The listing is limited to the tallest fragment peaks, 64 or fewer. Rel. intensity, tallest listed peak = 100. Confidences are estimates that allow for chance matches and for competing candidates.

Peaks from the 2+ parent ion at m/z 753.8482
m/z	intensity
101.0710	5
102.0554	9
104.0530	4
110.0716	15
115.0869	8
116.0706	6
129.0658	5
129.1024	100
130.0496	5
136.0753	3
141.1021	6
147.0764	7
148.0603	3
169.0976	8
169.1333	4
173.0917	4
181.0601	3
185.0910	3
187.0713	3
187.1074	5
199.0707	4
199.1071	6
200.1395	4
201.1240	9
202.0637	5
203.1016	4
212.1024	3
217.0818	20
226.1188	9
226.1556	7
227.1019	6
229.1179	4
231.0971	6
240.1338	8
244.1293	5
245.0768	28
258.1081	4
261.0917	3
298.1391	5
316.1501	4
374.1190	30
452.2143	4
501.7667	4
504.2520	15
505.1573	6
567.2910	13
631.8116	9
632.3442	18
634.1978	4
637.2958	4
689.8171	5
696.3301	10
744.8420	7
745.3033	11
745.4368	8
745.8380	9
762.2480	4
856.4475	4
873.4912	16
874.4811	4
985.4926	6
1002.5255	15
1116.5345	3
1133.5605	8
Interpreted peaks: Q immonium at 101.0710; E immonium at 102.0554; M immonium at 104.0530; y1-18 at 129.0658; y1-17 at 130.0496; y1 at 147.0764; a2 at 217.0818; b2 at 245.0768; internal EQ at 258.1081; internal EM at 261.0917; b3 at 374.1190; y8(2+) at 501.7667; y4 at 504.2520; b4 at 505.1573; y9(2+) at 567.2910; y10(2+) at 631.8116; y5 at 632.3442; b5 at 634.1978; b10(2+) at 637.2958; y11(2+) at 696.3301; precursor-18(2+) at 744.8420; y6 at 745.4368; b6 at 762.2480; y7-17 at 856.4475; y7 at 873.4912; y8-17 at 985.4926; y8 at 1002.5255; y9-17 at 1116.5345; y9 at 1133.5605
Sequences that fit:
#1 DEEMEQIKRNSQ 99%
Formula: C59H99N19O25S
Mass error: +2.5 ppm
Backbone bonds with an ion: 10 of 11

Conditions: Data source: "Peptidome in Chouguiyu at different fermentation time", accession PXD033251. Sample origin: Siniperca chuatsi. The peptides were measured without protease digestion. The measurements used Q Exactive HF as the mass spectrometer and HCD for fragmentation.